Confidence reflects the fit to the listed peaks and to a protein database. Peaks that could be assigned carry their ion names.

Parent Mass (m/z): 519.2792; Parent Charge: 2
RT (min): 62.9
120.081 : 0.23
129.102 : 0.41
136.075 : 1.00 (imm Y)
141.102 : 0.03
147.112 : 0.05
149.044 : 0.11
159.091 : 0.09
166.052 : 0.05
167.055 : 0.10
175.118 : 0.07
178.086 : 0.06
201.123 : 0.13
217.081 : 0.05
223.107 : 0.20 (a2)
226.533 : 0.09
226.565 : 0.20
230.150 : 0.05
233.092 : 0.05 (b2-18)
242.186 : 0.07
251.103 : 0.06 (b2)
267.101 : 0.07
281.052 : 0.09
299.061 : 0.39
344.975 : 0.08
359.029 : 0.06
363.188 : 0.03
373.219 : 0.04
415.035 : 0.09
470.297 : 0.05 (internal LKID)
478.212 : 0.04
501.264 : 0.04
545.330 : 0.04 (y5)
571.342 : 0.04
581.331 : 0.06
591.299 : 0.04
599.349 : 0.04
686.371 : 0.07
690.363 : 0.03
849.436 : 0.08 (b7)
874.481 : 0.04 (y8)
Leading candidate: YSELKIDIG
Estimated probability: 65%
Also possible: none of these [35%]

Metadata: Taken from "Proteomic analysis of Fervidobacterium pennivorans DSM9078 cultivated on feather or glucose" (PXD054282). The sample was prepared from Fervidobacterium pennivorans DSM 9078. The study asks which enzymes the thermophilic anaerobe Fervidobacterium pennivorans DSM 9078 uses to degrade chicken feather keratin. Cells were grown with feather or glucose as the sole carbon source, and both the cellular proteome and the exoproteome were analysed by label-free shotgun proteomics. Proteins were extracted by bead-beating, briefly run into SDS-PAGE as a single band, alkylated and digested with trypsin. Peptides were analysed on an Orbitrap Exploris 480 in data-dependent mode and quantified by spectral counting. Conditions of this sample: strain: DSM 9078; genome: CP003260. Digestion was done with trypsin. The mass spectrometer was Orbitrap Exploris 480.